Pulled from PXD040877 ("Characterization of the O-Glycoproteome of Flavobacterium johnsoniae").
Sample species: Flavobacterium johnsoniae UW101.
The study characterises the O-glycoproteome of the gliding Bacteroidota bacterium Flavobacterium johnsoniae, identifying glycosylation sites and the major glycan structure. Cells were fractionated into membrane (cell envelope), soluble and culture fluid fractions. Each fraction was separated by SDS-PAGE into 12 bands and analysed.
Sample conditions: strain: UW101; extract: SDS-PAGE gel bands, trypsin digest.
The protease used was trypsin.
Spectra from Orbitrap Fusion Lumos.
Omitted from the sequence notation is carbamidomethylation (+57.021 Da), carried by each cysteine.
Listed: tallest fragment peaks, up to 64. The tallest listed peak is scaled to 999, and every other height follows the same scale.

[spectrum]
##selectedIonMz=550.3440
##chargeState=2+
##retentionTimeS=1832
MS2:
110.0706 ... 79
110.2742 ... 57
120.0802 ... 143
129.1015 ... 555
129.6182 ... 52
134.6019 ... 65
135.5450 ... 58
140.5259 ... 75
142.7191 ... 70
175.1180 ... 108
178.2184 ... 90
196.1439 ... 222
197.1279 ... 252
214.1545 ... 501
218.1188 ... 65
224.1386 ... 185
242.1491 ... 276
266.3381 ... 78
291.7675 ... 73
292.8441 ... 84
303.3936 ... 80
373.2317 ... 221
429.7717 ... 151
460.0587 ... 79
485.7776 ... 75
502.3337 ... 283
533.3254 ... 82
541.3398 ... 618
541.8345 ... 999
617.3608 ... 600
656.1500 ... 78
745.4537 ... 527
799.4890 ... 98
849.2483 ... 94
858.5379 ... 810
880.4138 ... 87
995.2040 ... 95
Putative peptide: QIIKDLTIR 0.99
Modified residues: none
Calculated monoisotopic mass: 1098.6761 Da
Mass error: -2.4 ppm
Bonds covered: 5 of 8
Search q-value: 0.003
Protein match: chorismate mutase (Fjoh_0514, A5FML3)
Observed mass: 1098.673 Da
Peaks accounted for: y1 = 175.12 | y4 = 502.33 | y5 = 617.36 | y6 = 745.45 | y6^2+ = 373.23 | y7 = 858.54 | y7^2+ = 429.77 | b2 = 242.15 | b2-H2O = 224.14 | a2 = 214.15 | prec-H2O^2+ = 541.34 | prec-NH3^2+ = 541.83